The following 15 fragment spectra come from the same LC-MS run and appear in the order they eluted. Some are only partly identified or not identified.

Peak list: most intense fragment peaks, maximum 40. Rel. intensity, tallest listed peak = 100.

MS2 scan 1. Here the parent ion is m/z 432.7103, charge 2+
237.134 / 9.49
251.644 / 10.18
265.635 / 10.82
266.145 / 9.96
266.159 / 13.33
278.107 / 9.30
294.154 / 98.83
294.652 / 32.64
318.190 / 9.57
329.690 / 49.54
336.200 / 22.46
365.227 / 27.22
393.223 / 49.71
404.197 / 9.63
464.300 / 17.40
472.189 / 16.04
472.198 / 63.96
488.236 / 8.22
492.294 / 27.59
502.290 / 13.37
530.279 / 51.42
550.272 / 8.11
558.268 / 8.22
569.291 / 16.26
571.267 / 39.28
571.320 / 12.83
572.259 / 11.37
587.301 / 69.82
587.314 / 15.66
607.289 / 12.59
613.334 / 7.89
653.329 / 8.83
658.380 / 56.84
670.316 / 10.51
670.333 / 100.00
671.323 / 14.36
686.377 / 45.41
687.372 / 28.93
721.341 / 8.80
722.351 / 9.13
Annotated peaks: 237.13 (int. HV), 266.16 (a3), 294.15 (b3), 336.20 (int. HVV), 365.23 (a4), 393.22 (b4), 404.20 (y7++), 472.20 (y4), 502.29 (a5), 530.28 (b5), 569.29 (b6-H2O), 571.27 (y5), 587.30 (b6), 658.38 (a7), 670.33 (y6), 686.38 (b7)
Rank 1: GHVVHGVC[+57.0215]
Match confidence: confident, 99%
Modified residues: carbamidomethylation on C8
Species: Candidatus Lokiarchaeum
Observed mass: 863.406 Da
Termini: one end was not made by the enzyme
Residues whose order the peaks leave open: none

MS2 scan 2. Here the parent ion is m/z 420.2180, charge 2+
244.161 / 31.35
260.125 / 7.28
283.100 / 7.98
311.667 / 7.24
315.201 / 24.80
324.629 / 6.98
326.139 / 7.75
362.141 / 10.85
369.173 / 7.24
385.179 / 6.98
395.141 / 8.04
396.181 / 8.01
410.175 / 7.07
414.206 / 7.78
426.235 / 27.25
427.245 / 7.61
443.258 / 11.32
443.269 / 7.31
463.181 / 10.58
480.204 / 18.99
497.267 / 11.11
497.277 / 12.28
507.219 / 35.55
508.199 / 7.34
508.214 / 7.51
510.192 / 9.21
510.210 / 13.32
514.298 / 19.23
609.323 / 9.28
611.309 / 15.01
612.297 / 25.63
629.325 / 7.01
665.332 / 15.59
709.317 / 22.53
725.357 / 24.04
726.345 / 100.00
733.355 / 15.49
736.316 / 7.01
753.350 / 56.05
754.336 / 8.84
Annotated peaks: none made
Rank 1: no confident match
Observed mass: 838.421 Da

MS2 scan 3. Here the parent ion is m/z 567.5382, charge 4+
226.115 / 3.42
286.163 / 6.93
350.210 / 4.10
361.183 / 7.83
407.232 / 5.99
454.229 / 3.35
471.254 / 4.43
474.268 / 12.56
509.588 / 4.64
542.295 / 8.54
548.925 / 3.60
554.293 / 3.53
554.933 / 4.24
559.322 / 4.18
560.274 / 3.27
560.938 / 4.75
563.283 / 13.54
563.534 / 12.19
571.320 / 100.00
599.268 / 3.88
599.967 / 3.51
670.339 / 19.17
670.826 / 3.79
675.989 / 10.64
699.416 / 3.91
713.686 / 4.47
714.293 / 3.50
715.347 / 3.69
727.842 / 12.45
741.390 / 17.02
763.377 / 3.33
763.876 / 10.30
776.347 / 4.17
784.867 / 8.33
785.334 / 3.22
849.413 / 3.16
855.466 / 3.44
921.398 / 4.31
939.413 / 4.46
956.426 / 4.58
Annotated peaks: none made
Rank 1: no peptide assigned
Observed mass: 2266.124 Da

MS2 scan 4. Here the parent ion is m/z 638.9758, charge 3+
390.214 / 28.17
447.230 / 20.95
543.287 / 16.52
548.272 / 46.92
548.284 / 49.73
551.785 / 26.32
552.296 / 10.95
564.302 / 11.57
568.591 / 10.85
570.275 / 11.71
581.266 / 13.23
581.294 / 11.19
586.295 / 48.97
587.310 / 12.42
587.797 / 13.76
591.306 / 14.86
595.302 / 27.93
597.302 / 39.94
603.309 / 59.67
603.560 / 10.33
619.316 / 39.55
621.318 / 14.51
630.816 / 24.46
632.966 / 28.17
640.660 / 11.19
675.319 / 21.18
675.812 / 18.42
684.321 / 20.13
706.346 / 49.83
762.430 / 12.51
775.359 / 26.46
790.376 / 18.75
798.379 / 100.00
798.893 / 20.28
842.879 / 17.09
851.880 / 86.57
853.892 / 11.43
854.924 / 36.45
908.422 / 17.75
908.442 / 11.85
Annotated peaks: 447.23 (y4), 619.32 (y6), 632.97 (p-H2O+++), 675.32 (b14-H2O++), 675.81 (b14-NH3++), 684.32 (b14++), 706.35 (y7), 762.43 (b8), 842.88 (y17-H2O++), 851.88 (y17++), 908.42 (y18++)
Rank 1: VLGQLHGGP[+15.9949]SSC[+57.0215]SATGTNR
Match confidence: doubtful, 35%
Observed mass: 1913.906 Da

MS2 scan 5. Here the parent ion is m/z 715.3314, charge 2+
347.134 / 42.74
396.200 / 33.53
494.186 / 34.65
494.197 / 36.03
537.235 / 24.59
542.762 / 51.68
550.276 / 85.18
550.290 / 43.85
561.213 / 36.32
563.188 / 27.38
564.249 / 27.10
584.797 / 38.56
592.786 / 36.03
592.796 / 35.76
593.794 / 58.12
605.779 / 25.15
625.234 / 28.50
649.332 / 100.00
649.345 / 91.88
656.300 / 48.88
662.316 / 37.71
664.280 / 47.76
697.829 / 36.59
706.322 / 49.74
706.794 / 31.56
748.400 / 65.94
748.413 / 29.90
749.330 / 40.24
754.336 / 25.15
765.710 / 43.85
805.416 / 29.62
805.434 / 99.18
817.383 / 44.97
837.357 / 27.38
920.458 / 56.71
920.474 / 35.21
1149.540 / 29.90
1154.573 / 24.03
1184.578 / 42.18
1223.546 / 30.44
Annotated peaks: 347.13 (b3), 494.19 (int. NTYD), 550.28 (y5), 592.79 (y11++), 625.23 (b5), 649.35 (y6), 706.32 (p-H2O++), 748.41 (y7), 805.43 (y8), 920.46 (y9), 1184.58 (y11)
Rank 1: MNTYDGVVGSCKR
Match confidence: confident, 99%
Modified residues: none
Species: Candidatus Lokiarchaeum
Observed mass: 1428.648 Da
Residues whose order the peaks leave open: M1-N2, G9-R13

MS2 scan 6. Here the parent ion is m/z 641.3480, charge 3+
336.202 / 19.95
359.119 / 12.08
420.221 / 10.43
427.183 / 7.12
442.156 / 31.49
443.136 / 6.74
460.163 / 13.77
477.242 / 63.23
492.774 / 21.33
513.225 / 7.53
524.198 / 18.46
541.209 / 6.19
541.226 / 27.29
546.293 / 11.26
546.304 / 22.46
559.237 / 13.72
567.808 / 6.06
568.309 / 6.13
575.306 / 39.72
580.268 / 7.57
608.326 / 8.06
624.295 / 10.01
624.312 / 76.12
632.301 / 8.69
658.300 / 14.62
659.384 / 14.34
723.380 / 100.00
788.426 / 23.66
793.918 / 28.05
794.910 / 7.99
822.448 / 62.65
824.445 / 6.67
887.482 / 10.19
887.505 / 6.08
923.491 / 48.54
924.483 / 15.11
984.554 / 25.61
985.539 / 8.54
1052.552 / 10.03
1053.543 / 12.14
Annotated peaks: 336.20 (b3), 492.77 (y10++), 546.30 (y6), 567.81 (b11++), 568.31 (b11++ 13C), 575.31 (y17+++), 608.33 (y18+++), 659.38 (y7), 788.43 (y8), 793.92 (y16++), 887.51 (y9), 984.55 (y10)
Rank 1: VVHGVC[+57.0215]TGKPVEIGGSLGR
Match confidence: fairly confident, 90%
Modified residues: carbamidomethylation on C6
Species: Candidatus Lokiarchaeum
Observed mass: 1921.022 Da
Termini: one end was not made by the enzyme
Residues whose order the peaks leave open: G4-K9, G14-R19

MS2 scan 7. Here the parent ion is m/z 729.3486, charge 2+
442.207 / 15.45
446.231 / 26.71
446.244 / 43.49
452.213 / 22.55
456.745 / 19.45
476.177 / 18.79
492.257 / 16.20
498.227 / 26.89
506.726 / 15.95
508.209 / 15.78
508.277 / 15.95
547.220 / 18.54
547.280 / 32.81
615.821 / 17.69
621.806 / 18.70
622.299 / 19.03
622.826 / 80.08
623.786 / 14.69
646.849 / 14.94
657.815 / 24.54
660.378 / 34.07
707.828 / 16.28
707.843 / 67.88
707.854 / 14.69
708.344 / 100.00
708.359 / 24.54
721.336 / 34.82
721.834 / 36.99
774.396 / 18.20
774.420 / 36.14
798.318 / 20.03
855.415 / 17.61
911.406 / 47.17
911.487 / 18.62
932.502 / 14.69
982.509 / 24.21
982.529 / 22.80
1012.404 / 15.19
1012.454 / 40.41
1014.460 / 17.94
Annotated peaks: 446.24 (y4), 476.18 (b4), 506.73 (b9++), 547.22 (b5), 547.28 (y10-H2O++), 621.81 (y11++), 660.38 (y6), 774.42 (y7), 798.32 (b7), 911.41 (b8), 911.49 (y8), 982.51 (y9), 1012.45 (b9)
Rank 1: [+43.0058]-TAMEAHNITPMAK
Match confidence: fairly confident, 85%
Modified residues: carbamylation on the N-terminus
Species: Candidatus Lokiarchaeum
Observed mass: 1456.683 Da
Residues whose order the peaks leave open: T1-A2, M3-E4, P10-K13

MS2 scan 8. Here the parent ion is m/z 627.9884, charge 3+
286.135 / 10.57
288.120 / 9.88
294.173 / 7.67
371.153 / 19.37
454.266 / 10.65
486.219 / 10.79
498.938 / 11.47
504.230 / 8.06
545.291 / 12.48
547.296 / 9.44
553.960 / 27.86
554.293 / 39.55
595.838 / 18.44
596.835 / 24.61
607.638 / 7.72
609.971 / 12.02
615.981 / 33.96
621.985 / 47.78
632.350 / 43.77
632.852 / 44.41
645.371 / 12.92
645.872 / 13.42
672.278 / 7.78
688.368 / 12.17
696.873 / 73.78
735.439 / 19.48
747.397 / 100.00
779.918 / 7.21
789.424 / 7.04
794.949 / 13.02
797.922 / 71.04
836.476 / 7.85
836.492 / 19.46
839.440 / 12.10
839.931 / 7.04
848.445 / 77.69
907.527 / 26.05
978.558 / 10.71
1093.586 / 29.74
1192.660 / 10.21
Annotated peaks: 288.12 (b3), 371.15 (b4-H2O), 454.27 (y8++), 547.30 (y10++), 596.84 (y11++), 621.99 (p-H2O+++), 632.35 (y12++), 632.85 (y12++ 13C), 672.28 (b7-H2O), 688.37 (y13-NH3++), 696.87 (y13++), 735.44 (y6), 747.40 (y14++), 797.92 (y15++), 836.49 (y7), 839.44 (y16-H2O++), 839.93 (y16-NH3++), 848.45 (y16++), 907.53 (y8), 978.56 (y9), 1093.59 (y10), 1192.66 (y11)
Rank 1: GETTTEAVDAATAEK[+14.0157]VFK
Match confidence: tentative, 45%
Alternative assignments: GETTTEAVDAATAE[+14.0157]KVFK [doubtful, 35%]
Observed mass: 1880.943 Da

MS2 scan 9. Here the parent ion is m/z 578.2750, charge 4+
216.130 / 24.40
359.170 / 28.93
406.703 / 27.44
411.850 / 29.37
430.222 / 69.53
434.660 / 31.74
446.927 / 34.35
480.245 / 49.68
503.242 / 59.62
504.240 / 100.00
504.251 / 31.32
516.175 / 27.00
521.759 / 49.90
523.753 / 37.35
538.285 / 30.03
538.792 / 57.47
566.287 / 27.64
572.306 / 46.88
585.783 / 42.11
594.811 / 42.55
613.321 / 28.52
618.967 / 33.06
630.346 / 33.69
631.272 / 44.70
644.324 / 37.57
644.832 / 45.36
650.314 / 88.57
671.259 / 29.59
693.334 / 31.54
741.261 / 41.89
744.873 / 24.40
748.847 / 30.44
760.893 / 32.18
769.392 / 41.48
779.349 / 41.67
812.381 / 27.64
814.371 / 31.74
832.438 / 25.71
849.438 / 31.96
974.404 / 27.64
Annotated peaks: 216.13 (y2-H2O), 406.70 (b7++), 503.24 (y5), 504.24 (y5 13C), 566.29 (b5-H2O), 644.32 (b11++), 650.31 (y6), 779.35 (y7)
Rank 1: KGNHFIDVFQTDQEFGDPSK as its M+1 isotope
Match confidence: leaning, 80%
Alternative assignments: KGNHFIDVFQTDQ[+0.9840]EFGDPSK [doubtful, 5%]
Species: Candidatus Lokiarchaeum
Observed mass: 2309.071 Da (M+1 peak)

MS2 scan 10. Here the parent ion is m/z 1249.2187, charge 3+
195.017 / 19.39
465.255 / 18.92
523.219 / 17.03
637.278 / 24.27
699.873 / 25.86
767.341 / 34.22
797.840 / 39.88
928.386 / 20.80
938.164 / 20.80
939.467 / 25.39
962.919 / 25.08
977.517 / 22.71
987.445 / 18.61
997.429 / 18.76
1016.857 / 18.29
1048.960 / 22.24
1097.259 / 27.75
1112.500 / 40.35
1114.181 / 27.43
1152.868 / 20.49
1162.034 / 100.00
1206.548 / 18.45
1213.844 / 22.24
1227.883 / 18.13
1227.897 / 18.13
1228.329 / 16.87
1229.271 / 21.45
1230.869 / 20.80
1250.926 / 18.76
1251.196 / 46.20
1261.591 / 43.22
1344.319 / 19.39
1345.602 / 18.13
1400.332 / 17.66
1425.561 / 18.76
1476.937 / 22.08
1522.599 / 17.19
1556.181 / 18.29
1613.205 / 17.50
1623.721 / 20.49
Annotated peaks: 523.22 (y4), 637.28 (y5), 797.84 (b14++), 928.39 (y7), 962.92 (b18++), 997.43 (b19-H2O++), 1112.50 (b21++), 1162.03 (b22++), 1227.88 (p-CH4SO+++)
Rank 1: MYFLTAHHC[+57.0215]GM[+15.9949]GTASTAASIVVYW[+31.9898]NYQNSTC[+57.0215]R
Match confidence: doubtful, 15%
Alternative assignments: M[+15.9949]YFLTAHHC[+57.0215]GMGTASTAASIVVYW[+31.9898]NYQNSTC[+57.0215]R [doubtful, 15%]
Observed mass: 3744.634 Da

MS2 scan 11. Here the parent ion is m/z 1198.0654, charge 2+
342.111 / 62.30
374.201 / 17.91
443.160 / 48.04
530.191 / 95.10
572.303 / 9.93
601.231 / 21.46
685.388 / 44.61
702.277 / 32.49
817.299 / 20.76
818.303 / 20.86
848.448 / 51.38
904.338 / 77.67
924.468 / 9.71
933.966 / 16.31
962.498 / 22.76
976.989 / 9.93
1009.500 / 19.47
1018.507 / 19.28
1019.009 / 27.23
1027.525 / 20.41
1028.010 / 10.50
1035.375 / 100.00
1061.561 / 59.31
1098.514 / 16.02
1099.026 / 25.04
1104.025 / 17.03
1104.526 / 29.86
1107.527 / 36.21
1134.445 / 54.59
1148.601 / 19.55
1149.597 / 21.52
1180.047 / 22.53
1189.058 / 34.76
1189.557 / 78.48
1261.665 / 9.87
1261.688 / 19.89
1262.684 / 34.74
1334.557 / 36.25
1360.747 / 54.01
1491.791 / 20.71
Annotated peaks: 342.11 (y2), 374.20 (b4), 443.16 (y3), 530.19 (y4), 572.30 (b6), 685.39 (b7), 848.45 (b8), 924.47 (b18-H2O++), 962.50 (b9), 976.99 (b19++), 1018.51 (b20-H2O++), 1019.01 (b20-NH3++), 1027.53 (b20++), 1061.56 (b10), 1098.51 (b21-H2O++), 1099.03 (b21-NH3++), 1104.03 (y20++), 1104.53 (y20++ 13C), 1107.53 (b21++), 1134.45 (y10), 1148.60 (b11), 1149.60 (b11 13C), 1189.06 (p-H2O++), 1189.56 (p-NH3++), 1261.69 (b12), 1334.56 (y12)
Rank 1: STGKPTLYNVSLIMSDTGSTC[+57.0215]Y
Match confidence: leaning, 75%
Observed mass: 2394.116 Da

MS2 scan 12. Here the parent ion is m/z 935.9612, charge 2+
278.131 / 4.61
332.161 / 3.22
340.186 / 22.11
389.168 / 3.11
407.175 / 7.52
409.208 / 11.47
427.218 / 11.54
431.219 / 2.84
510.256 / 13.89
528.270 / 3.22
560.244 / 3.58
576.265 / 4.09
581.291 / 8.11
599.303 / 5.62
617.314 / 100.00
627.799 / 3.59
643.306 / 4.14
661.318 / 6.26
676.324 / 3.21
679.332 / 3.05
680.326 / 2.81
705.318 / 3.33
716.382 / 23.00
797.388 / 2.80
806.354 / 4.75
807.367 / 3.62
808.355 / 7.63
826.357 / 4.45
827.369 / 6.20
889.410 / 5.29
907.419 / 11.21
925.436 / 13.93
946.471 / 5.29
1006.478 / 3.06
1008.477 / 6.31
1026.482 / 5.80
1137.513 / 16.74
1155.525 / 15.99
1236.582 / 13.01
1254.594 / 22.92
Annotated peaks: 705.32 (b7)
Rank 1: EGGAIYNLGGYGSLLEEK as its M+1 isotope
Match confidence: tentative, 45%
Alternative assignments: EGGAIYN[+0.9840]LGGYGSLLEEK [doubtful, 5%]
Observed mass: 1869.908 Da (M+1 peak)

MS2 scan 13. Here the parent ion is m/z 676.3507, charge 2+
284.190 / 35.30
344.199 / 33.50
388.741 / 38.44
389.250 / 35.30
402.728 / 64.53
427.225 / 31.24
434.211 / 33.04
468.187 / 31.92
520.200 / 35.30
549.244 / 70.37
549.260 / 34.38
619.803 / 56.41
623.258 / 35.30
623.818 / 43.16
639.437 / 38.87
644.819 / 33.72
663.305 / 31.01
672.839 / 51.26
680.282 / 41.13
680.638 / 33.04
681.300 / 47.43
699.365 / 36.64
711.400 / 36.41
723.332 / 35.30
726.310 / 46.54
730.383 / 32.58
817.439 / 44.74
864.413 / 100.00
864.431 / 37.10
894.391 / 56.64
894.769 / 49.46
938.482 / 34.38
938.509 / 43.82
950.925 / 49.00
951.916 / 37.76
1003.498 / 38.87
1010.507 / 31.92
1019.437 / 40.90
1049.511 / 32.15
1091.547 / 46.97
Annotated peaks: 549.26 (y5), 619.80 (y11++), 680.28 (y6), 864.41 (y8), 1003.50 (b9), 1091.55 (y10)
Rank 1: IFQVAIMPCMAK
Match confidence: confident, 99%
Modified residues: none
Species: Candidatus Lokiarchaeum
Observed mass: 1350.687 Da
Residues whose order the peaks leave open: Q3-V4, A5-I6, P8-C9, M10-K12

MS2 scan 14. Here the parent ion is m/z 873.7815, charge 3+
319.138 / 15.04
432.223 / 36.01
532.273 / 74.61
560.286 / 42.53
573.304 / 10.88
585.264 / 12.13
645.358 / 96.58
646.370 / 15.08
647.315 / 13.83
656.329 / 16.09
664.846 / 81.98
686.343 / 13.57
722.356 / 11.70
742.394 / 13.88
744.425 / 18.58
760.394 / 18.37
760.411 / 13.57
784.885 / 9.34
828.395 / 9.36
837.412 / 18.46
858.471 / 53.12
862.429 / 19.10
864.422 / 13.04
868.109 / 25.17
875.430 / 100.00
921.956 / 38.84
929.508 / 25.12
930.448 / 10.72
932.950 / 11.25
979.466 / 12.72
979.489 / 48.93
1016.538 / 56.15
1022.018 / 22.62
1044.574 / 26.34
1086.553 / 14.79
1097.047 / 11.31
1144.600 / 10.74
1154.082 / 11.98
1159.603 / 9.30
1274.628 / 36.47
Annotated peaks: 645.36 (y6), 862.43 (b8), 1159.60 (b11), 1274.63 (b12)
Rank 1: SKDYGTLPPVTDDLAEASLN[+0.9840]QAIAK as its M+1 isotope
Match confidence: doubtful, 30%
Alternative assignments: SKDYGTLPPVTDDLAEASLNQ[+0.9840]AIAK as its M+1 isotope [doubtful, 10%]; SKDYGTLPPVTDDLAEASLNQAIAK as its M+2 isotope [doubtful, 5%]
Observed mass: 2618.323 Da (M+1 peak)

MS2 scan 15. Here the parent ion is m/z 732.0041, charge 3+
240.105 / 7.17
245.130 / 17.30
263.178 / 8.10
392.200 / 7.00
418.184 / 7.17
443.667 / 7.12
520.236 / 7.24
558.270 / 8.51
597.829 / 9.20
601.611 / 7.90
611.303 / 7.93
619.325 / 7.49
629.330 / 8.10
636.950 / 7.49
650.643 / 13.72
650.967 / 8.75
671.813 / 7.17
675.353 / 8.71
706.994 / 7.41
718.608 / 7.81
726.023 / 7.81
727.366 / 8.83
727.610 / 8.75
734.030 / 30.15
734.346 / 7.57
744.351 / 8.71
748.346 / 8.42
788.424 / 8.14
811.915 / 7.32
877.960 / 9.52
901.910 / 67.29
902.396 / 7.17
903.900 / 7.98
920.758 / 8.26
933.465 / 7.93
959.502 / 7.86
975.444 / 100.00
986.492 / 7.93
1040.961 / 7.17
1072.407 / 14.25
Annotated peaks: 245.13 (b2), 392.20 (b3), 601.61 (y15+++), 901.91 (y15++), 975.44 (y16++), 1040.96 (y17++)
Rank 1: LMFPVEHGVIEDW[+31.9898]MAMEK
Match confidence: doubtful, 10%
Alternative assignments: LMFPVEHGVIEDWM[+31.9898]AMEK [doubtful, 10%]; LMFPVEHGVIEDWMAM[+31.9898]EK [doubtful, 5%]
Observed mass: 2192.990 Da

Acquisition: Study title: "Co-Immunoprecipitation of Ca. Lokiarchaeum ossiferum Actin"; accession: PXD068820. The sample under study is from Candidatus Lokiarchaeum ossiferum. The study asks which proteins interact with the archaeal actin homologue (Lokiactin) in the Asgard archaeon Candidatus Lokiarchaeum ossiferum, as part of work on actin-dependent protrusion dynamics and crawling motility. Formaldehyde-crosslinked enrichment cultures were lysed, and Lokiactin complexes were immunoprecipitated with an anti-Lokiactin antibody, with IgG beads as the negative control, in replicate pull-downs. Experimental condition: material: formaldehyde-crosslinked cell lysate; treatment: IgG beads (control); extract: immunoprecipitation, on-bead digest. The protease here was trypsin. MS/MS acquired on timsTOF HT.